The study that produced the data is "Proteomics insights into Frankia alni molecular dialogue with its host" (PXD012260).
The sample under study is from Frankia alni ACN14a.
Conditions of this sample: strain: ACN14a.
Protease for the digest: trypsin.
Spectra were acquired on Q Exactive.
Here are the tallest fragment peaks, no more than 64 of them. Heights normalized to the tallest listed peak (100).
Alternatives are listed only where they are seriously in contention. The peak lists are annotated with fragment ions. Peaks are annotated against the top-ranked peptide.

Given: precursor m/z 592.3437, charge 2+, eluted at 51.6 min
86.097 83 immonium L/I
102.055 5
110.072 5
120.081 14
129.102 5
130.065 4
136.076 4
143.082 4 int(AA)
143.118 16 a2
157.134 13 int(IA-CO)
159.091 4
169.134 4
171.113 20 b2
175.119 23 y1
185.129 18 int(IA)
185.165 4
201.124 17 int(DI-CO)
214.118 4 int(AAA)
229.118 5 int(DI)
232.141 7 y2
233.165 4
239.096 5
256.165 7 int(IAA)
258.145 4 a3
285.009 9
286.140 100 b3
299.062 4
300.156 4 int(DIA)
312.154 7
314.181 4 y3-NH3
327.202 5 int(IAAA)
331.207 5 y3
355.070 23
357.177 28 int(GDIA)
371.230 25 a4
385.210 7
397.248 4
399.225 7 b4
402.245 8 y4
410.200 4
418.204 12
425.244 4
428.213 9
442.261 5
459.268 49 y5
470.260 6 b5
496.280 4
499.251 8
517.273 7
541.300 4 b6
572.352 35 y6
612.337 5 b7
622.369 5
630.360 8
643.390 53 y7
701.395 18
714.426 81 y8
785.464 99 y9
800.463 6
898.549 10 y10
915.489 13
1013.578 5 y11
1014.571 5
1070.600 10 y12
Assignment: LGDIAAAIGAVGR
Certainty: 0.99
PTMs: none
Chemical formula: C51H90N16O16
Explained intensity: 78%
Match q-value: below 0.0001
Source protein: Methionine aminopeptidase (map, Q0RJD0)
Precursor neutral mass: 1182.673 Da
Order not fixed by the main ion series: none